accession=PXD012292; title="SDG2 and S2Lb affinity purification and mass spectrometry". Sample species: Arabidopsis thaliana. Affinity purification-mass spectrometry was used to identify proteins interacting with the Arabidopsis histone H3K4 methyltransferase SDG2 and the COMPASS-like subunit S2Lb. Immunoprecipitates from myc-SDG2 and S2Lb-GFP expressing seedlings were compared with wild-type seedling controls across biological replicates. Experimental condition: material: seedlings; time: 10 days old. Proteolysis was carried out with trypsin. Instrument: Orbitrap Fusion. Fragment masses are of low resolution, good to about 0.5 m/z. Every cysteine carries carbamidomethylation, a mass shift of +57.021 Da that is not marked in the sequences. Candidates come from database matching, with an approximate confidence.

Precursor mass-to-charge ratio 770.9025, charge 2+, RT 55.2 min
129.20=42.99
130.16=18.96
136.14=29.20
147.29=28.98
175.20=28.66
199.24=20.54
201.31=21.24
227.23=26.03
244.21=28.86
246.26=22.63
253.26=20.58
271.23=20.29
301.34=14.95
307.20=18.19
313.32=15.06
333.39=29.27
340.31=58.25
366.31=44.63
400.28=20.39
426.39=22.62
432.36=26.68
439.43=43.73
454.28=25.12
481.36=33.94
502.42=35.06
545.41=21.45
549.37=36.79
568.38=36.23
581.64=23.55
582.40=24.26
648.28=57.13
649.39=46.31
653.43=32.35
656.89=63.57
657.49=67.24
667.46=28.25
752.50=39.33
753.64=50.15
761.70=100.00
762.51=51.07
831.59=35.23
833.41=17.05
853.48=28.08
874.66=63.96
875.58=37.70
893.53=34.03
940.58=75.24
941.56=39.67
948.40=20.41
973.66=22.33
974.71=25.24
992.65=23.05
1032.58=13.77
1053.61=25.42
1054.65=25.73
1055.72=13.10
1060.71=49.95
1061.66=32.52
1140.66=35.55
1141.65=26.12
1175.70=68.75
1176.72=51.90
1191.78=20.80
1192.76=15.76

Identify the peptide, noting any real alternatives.
DLHDSVLLVSSEAR (confidence 99%)

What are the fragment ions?
m/z 175.20: y1
m/z 201.31: a2
m/z 246.26: y2
m/z 366.31: b3
m/z 481.36: b4
m/z 549.37: y5
m/z 568.38: b5
m/z 648.28: y6
m/z 656.89: y12²⁺
m/z 667.46: b6
m/z 874.66: y8
m/z 875.58: y8 13C
m/z 893.53: b8
m/z 973.66: y9
m/z 974.71: b9-H2O
m/z 992.65: b9
m/z 1060.71: y10
m/z 1061.66: y10 13C
m/z 1175.70: y11
m/z 1176.72: y11 13C

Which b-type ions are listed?
b3, b4, b5, b6, b8 and b9.

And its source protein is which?
Lysine-specific demethylase JMJ30 (JMJ30, Q8RWR1), residues 121 to 134 (not unique: other genes encoding it, 6).

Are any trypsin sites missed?
No site was missed.